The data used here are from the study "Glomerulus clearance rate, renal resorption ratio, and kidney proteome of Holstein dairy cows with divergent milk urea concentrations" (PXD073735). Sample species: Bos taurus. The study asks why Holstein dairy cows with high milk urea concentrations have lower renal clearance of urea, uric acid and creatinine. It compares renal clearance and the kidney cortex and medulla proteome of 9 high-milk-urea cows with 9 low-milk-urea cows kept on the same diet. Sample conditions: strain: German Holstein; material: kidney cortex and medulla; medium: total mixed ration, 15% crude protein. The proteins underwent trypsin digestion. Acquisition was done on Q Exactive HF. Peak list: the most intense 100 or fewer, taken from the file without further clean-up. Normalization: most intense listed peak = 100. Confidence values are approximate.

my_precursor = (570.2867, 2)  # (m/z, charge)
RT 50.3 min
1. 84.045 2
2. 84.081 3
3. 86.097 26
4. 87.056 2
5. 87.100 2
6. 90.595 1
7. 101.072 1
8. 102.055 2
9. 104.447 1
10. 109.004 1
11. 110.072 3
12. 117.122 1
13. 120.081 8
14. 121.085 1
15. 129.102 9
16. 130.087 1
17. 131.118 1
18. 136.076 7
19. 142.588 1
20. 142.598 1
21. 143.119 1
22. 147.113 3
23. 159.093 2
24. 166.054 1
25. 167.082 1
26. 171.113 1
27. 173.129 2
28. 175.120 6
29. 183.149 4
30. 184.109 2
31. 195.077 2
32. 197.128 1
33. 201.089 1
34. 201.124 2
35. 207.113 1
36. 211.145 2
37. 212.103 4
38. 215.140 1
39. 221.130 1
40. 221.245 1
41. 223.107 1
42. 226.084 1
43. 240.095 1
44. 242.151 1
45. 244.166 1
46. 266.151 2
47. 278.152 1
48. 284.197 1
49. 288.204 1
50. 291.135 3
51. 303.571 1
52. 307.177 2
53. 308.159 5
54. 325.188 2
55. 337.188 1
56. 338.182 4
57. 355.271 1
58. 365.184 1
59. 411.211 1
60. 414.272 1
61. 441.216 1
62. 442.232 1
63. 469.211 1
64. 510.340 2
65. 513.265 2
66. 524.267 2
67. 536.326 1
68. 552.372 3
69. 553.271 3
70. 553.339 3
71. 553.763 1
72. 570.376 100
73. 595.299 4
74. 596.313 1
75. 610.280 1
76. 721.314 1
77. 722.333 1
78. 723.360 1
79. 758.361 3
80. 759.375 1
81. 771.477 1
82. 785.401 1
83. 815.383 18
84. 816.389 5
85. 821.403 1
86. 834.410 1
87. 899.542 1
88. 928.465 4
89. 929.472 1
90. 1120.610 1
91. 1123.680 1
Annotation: 175.120 [y1 +R]; 338.182 [y2 +Y]; 524.267 [y3 +W]; 595.299 [y4 +A]; 758.361 [y5 +Y]; 815.383 [y6 +G]; 928.465 [y7 +L]; 513.265 [y8 2+ +P]; 212.103 [b2 +NP]; 325.188 [b3 +L]; 195.077 [b2-NH3]; 307.177 [b3-H2O]; 308.159 [b3-NH3]; 365.184 [b4-NH3]; 87.056 [a1]; 184.109 [a2]; 143.119 [int LG-CO]; 171.113 [int LG]; 183.149 [int PL-CO]; 211.145 [int PL]; 86.097 [immonium L/I]; 136.076 [immonium Y]; 159.093 [immonium W]; 87.100 [immonium L/I iso1]; 816.389 [y6 iso1]; 929.472 [y7 iso1]
ID: NPLGYAWYR - 0.99
Error: +2.5 ppm | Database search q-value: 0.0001 | Observed mass: 1138.559 Da | Order not fixed by the main ion series: none